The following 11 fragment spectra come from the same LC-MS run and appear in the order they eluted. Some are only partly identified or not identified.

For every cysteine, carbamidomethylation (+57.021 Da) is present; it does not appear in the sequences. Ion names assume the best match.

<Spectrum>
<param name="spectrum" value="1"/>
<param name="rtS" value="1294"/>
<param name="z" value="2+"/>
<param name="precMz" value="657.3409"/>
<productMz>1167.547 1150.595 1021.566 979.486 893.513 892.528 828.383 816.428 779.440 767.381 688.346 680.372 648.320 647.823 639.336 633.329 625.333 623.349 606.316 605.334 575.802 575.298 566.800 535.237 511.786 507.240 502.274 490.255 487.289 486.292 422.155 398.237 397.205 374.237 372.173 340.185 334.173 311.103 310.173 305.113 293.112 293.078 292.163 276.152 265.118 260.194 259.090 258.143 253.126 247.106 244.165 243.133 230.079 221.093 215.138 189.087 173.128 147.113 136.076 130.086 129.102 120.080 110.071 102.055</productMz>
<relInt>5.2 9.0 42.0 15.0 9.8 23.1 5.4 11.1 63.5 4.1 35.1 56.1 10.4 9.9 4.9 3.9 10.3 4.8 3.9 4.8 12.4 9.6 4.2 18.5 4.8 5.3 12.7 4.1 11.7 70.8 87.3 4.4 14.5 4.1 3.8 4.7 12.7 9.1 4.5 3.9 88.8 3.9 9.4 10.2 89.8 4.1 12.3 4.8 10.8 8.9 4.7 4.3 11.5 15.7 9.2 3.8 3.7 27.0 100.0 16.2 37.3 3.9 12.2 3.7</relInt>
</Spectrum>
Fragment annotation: 147.113 y1, 260.194 y2, 688.346 y6, 816.428 y7, 979.486 y8, 490.255 y8(2+), 575.298 y10(2+), 221.093 b2, 334.173 b3, 625.333 b5, 129.102 y1-18, 130.086 y1-17, 566.800 y10-17(2+), 647.823 precursor-18(2+), 648.320 precursor-17(2+), 136.076 imm Y, 575.802 y10(2+)+i
Potential peptides:
1. YGIYKPNCGIK with an M+1 precursor (0.99)
Monoisotopic mass: 1311.6645 Da

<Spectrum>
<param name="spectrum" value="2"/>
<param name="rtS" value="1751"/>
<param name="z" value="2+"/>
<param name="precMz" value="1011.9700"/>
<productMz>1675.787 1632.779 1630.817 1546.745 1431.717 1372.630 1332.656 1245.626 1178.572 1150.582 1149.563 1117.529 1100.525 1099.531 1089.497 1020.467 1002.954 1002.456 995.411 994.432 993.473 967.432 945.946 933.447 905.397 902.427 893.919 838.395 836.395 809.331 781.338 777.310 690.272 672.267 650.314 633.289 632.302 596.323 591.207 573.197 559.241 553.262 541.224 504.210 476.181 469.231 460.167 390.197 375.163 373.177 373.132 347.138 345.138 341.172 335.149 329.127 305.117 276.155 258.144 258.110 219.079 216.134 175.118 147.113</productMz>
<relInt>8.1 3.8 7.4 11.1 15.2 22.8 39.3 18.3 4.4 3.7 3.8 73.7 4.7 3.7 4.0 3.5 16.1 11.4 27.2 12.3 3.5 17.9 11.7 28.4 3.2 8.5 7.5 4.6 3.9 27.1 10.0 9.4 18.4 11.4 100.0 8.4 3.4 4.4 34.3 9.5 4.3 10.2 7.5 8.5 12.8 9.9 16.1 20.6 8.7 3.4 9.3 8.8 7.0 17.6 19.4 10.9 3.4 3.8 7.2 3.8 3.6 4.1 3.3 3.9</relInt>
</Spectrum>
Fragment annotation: 147.113 y1, 276.155 y2, 390.197 y3, 553.262 y4, 650.314 y5, 836.395 y6, 933.447 y7, 1020.467 y8, 1117.529 y9, 1245.626 y10, 1332.656 y11, 1431.717 y12, 1546.745 y13, 1675.787 y14, 838.395 y14(2+), 902.427 y15(2+), 945.946 y16(2+), 219.079 b2, 347.138 b3, 476.181 b4, 591.207 b5, 690.272 b6, 777.310 b7, 905.397 b8, 1002.456 b9, 1089.497 b10, 1372.630 b12, 258.144 y2-18, 373.177 y3-17, 632.302 y5-18, 633.289 y5-17, 1099.531 y9-18, 893.919 y15-17(2+), 329.127 b3-18, 573.197 b5-18, 672.267 b6-18, 1002.954 precursor-17(2+), 216.134 int(SK), 258.110 int(QE), 345.138 int(SQE), 373.132 int(QED), 375.163 int(PYN), 460.167 int(SQED), 504.210 int(PYNE), 1100.525 y9-18+i
Potential peptides:
1. MSQEDVSKPSPWPYNEK with an M+1 precursor (0.99)
Monoisotopic mass: 2020.9200 Da

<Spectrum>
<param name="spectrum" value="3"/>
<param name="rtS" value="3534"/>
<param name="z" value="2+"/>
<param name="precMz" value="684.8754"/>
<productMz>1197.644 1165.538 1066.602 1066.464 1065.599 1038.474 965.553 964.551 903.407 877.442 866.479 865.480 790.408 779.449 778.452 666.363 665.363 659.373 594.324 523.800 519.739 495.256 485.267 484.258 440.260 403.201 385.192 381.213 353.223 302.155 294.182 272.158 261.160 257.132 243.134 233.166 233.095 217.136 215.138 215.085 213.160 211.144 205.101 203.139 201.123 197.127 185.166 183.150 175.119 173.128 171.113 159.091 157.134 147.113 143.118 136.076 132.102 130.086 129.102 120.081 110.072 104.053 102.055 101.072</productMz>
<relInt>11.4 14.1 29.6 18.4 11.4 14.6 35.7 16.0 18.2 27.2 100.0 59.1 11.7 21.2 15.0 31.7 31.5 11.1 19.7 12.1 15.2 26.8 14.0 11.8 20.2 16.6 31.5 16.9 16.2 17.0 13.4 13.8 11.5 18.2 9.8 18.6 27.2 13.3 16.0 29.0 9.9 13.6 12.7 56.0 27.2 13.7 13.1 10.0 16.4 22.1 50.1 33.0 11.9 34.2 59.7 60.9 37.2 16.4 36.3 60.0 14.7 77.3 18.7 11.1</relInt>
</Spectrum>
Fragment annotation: 147.113 y1, 294.182 y2, 381.213 y3, 495.256 y4, 594.324 y5, 665.363 y6, 778.452 y7, 865.480 y8, 964.551 y9, 1065.599 y10, 171.113 b2, 302.155 b3, 403.201 b4, 129.102 y1-18, 130.086 y1-17, 385.192 b4-18, 484.258 b5-18, 143.118 a2, 104.053 imm M, 120.081 imm F, 666.363 y6+i, 779.449 y7+i, 866.479 y8+i, 965.553 y9+i, 1066.602 y10+i
Potential peptides:
1. GLMTVSLAVNSFK with an M+2 precursor (0.99)
Monoisotopic mass: 1365.7326 Da

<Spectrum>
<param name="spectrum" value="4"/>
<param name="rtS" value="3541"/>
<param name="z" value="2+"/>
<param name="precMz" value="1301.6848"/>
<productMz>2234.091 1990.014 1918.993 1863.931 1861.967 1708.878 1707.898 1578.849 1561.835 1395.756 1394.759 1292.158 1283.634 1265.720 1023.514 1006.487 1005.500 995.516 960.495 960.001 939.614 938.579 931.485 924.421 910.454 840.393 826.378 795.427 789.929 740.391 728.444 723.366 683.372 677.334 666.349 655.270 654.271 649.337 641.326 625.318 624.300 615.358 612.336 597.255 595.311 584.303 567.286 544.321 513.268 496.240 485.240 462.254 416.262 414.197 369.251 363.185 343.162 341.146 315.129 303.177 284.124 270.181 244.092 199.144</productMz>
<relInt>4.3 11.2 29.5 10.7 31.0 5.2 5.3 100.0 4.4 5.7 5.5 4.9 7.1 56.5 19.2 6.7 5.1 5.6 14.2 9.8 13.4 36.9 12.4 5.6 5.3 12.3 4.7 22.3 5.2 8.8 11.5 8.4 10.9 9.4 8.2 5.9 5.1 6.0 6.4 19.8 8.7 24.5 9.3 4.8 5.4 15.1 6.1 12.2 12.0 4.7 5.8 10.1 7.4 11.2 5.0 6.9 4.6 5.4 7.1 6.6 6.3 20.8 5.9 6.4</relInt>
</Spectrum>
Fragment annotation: 303.177 y2, 416.262 y3, 544.321 y4, 615.358 y5, 728.444 y6, 938.579 y8, 1265.720 y11, 1394.759 y12, 1578.849 y14, 789.929 y14(2+), 1707.898 y15, 1861.967 y17, 931.485 y17(2+), 1918.993 y18, 960.001 y18(2+), 1990.014 y19, 995.516 y19(2+), 199.144 b2, 270.181 b3, 369.251 b4, 612.336 b6, 683.372 b7, 740.391 b8, 1023.514 b11, 1561.835 y14-17, 595.311 b6-17, 666.349 b7-17, 723.366 b8-17, 1005.500 b11-18, 1006.487 b11-17, 244.092 int(NE), 284.124 int(PGE), 315.129 int(NEA), 341.146 int(GPGE), 343.162 int(VNE), 414.197 int(AVNE), 597.255 int(PGEPSE), 960.495 y18(2+)+i, 1395.756 y12+i
Potential peptides:
1. VVAVNEAGPGEPSEPTEPIIAQLQR with an M+1 precursor (0.99)
Monoisotopic mass: 2600.3446 Da

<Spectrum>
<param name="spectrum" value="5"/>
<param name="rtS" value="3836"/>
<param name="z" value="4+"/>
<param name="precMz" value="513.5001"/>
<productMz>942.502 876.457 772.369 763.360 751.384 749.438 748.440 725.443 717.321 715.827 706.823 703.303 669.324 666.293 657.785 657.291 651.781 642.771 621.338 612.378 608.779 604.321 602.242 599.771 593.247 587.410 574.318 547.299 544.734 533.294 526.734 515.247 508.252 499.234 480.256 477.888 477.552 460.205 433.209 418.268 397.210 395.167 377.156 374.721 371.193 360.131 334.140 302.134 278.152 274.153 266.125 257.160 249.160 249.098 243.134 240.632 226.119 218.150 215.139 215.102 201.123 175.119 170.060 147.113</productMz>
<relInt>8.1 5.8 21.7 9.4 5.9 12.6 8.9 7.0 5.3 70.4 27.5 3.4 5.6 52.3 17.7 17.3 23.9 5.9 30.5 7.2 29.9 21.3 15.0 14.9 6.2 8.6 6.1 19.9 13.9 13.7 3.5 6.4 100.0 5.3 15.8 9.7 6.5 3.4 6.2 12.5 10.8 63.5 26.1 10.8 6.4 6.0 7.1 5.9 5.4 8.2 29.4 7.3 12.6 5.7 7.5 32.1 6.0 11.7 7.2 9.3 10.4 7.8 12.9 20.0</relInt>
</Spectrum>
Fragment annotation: 147.113 y1, 218.150 y2, 418.268 y4, 533.294 y5, 608.779 y10(2+), 666.293 y11(2+), 715.827 y12(2+), 772.369 y13(2+), 266.125 b2, 395.167 b3, 508.252 b4, 621.338 b5, 703.303 b11(2+), 201.123 y2-17, 526.734 y9-17(2+), 599.771 y10-18(2+), 657.291 y11-18(2+), 657.785 y11-17(2+), 706.823 y12-18(2+), 763.360 y13-18(2+), 249.098 b2-17, 377.156 b3-18, 480.256 a4, 215.102 int(VD), 215.139 int(EI-28), 243.134 int(EI), 371.193 int(QEI)
Potential peptides:
1. HQEIIVDFQEQIDSLAK + a calcium ion in place of two protons (+37.947 Da) (site open) (0.90)

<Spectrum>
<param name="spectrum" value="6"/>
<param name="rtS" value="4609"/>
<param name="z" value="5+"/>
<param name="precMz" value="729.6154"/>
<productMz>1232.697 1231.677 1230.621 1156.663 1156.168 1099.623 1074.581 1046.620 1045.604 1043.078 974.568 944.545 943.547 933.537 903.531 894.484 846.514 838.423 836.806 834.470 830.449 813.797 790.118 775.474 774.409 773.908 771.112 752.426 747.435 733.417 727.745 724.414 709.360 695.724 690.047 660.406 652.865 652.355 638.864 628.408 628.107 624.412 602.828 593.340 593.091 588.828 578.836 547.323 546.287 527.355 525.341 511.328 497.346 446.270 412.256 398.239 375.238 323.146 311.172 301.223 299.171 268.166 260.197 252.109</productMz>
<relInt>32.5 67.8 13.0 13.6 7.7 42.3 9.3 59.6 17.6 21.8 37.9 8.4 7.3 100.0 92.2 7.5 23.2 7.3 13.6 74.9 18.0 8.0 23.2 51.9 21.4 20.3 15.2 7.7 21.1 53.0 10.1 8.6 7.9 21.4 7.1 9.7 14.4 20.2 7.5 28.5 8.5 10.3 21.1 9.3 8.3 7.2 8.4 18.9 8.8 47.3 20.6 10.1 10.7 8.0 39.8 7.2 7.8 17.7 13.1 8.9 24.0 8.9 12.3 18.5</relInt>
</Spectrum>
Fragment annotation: 260.197 y2, 527.355 y5, 628.408 y6, 775.474 y7, 846.514 y8, 903.531 y9, 974.568 y10, 1045.604 y11, 252.109 b2, 323.146 b3, 546.287 b10(2+), 602.828 b11(2+), 652.355 b12(2+), 773.908 b14(2+), 830.449 b15(2+), 1043.078 b19(2+), 695.724 b19(3+), 1099.623 b20(2+), 733.417 b20(3+), 1156.168 b21(2+), 771.112 b21(3+), 790.118 b22(3+), 813.797 b23(3+), 593.340 y13-18(2+), 268.166 int(PAV), 398.239 int(AIVN), 774.409 b14(2+)+i, 1156.663 b21(2+)+i
Potential peptides:
1. NHAPIKDFPAIVNEIKPSILIGASAAAGAFTPAVLK with an M+2 precursor (0.99)
Monoisotopic mass: 3641.0345 Da

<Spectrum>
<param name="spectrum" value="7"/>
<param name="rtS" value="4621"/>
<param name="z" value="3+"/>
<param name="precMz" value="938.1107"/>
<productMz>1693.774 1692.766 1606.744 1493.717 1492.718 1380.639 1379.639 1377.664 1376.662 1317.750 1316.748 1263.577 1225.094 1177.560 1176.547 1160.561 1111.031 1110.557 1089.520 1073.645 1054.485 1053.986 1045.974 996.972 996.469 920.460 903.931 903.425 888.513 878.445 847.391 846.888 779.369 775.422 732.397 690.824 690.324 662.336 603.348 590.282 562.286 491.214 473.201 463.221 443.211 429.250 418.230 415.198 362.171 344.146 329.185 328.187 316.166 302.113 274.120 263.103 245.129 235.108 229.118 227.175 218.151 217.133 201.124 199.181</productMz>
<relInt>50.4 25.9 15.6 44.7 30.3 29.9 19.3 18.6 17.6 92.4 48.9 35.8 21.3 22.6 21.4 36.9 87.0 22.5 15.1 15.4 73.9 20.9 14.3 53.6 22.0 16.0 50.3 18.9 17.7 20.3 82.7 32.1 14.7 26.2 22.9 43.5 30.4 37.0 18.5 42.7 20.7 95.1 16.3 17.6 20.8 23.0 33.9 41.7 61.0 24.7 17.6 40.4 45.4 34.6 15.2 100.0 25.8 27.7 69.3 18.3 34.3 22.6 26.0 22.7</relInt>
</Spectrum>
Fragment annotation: 218.151 y2, 418.230 y4, 603.348 y6, 732.397 y7, 1089.520 y10, 1176.547 y11, 1263.577 y12, 1376.662 y13, 1692.766 y16, 846.888 y16(2+), 903.425 y17(2+), 996.469 y18(2+), 1053.986 y19(2+), 263.103 b2, 362.171 b3, 491.214 b4, 590.282 b5, 201.124 y2-17, 329.185 y3-18, 473.201 b4-18, 235.108 a2, 463.221 a4, 562.286 a5, 328.187 int(VEV), 344.146 int(DVE), 415.198 int(IDW), 443.211 int(DVEV), 847.391 y16(2+)+i, 903.931 y17(2+)+i, 996.972 y18(2+)+i, 1054.485 y19(2+)+i, 1177.560 y11+i, 1377.664 y13+i, 1693.774 y16+i
Potential peptides:
1. FDVEVIDWISNDLSSNQDEGKAEAK with an M+3 precursor (0.65)
2. FDVEVIDWISN(deam)DLSSNQDEGKAEAK with an M+2 precursor (0.30)

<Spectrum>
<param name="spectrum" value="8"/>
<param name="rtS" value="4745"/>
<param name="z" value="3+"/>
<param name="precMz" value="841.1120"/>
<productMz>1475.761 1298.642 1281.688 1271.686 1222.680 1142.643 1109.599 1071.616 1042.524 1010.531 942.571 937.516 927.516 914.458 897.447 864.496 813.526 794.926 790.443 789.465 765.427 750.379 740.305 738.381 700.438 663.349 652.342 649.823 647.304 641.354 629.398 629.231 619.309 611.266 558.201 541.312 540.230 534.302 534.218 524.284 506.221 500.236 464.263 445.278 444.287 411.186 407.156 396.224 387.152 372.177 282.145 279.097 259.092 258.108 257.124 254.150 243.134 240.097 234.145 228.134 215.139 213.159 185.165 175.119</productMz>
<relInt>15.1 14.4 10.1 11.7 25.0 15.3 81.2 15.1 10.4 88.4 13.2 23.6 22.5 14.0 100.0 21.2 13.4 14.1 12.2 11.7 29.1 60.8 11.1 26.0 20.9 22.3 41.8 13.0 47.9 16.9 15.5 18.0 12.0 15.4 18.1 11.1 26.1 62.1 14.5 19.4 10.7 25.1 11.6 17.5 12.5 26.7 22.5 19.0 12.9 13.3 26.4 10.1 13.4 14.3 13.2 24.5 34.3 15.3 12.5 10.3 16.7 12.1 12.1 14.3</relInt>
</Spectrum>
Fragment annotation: 175.119 y1, 534.302 y4, 663.349 y5, 750.379 y6, 897.447 y7, 1010.531 y8, 1109.599 y9, 1222.680 y10, 937.516 y16(2+), 243.134 b2, 372.177 b3, 500.236 b4, 647.304 b5, 914.458 b8, 1042.524 b9, 1298.642 b11, 794.926 y13-18(2+), 215.139 a2, 619.309 a5, 185.165 int(IV-28), 213.159 int(IV), 240.097 int(EQ-18), 257.124 int(QQ), 258.108 int(EQ), 259.092 int(EE), 387.152 int(EEQ), 396.224 int(PGLQ), 524.284 int(PGLQQ), 534.218 int(EEQF), 652.342 int(PGLQQQ)
Potential peptides:
1. IEEQFPGLQQQIVIFSEPYVR with an M+1 precursor (0.99)
Monoisotopic mass: 2519.3060 Da

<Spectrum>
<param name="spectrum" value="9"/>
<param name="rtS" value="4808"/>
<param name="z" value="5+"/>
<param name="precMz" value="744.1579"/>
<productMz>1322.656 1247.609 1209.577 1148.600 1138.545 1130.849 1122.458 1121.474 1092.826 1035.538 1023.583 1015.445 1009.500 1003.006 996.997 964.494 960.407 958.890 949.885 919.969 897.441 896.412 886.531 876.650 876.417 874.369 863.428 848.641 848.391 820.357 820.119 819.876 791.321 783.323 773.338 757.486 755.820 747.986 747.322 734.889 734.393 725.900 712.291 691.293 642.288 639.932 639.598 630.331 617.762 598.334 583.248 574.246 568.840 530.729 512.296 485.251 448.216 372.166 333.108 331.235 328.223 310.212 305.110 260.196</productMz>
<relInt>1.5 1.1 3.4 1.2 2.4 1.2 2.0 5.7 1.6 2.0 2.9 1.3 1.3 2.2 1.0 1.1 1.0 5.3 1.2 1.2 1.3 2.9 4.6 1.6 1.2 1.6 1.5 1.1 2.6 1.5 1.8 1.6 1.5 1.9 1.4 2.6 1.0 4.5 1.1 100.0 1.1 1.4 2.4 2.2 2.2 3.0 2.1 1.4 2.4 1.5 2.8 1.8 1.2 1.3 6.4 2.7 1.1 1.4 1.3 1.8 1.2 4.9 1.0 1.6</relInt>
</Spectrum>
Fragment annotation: no assignments
Potential peptides: no confident match

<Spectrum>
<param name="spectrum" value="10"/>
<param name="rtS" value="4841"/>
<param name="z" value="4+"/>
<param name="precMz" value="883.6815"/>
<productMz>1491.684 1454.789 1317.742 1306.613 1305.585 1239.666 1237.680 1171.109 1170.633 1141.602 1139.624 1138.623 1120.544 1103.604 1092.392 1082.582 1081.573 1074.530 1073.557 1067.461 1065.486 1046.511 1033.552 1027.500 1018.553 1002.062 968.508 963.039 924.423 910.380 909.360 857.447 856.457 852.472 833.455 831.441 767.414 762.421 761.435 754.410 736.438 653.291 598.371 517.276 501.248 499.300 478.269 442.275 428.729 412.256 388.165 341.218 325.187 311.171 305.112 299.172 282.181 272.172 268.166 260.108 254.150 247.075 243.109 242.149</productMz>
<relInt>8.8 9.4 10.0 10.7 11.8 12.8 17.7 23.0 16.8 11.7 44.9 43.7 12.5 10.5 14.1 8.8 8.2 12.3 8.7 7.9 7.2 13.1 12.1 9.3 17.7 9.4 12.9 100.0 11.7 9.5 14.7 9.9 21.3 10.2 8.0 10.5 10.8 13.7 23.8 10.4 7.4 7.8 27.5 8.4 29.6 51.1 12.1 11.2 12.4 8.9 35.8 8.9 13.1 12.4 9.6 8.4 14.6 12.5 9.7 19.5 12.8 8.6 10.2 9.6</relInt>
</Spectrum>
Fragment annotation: 272.172 y2, 442.275 y4, 499.300 y5, 598.371 y6, 761.435 y7, 1103.604 y11, 1317.742 y13, 1454.789 y14, 963.039 y18(2+), 1170.633 y22(2+), 856.457 y24(3+), 247.075 b2, 1092.392 b9, 1018.553 y19-17(2+), 268.166 int(GLP), 325.187 int(GGLP)
Potential peptides:
1. MDIDDMENQVTDAQPPYIHTLAASLYVGGLPR with an M+1 precursor (0.90)
Monoisotopic mass: 3529.6858 Da

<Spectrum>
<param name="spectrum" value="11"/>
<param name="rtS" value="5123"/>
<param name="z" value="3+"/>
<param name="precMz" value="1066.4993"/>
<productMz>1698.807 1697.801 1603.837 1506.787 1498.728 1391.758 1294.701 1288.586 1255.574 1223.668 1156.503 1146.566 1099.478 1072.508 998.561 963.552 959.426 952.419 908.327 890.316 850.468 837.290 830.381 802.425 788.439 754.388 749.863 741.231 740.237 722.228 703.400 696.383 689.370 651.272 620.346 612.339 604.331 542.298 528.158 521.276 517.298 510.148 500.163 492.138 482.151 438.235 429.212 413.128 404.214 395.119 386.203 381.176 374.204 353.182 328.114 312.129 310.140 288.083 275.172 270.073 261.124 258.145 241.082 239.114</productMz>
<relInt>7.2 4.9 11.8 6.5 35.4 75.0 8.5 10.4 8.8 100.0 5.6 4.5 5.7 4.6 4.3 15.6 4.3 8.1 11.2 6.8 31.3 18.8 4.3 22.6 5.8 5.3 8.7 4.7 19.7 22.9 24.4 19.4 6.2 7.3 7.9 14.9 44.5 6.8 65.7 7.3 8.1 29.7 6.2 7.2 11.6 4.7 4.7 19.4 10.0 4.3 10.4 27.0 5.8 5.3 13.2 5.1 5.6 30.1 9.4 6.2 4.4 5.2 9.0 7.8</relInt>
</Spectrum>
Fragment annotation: 438.235 y4, 830.381 y7, 959.426 y8, 1072.508 y9, 1288.586 y11, 1498.728 y13, 749.863 y13(2+), 239.114 b2, 651.272 b6, 952.419 b9, 1099.478 b10, 1156.503 b11, 1255.574 b12
Potential peptides:
1. THPEDAPGFFGVN(deam)QSLPISELENFMGSFK with an M+1 precursor (0.50)
2. THPEDAPGFFGVNQSLPISELENFMGSFK with an M+2 precursor (0.25)
3. THPEDAPGFFGVNQ(deam)SLPISELENFMGSFK with an M+1 precursor (0.15)

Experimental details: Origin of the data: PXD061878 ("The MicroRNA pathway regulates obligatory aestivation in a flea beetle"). This one is from Psylliodes chrysocephalus. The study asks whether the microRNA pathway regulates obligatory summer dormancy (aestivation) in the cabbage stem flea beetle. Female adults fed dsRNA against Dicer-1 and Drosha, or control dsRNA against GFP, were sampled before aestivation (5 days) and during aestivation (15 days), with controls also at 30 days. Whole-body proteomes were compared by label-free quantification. Recorded for this sample: material: whole body, adult females (pool of 4). The digesting enzyme was trypsin. Which instrument and fragmentation? Q Exactive and HCD.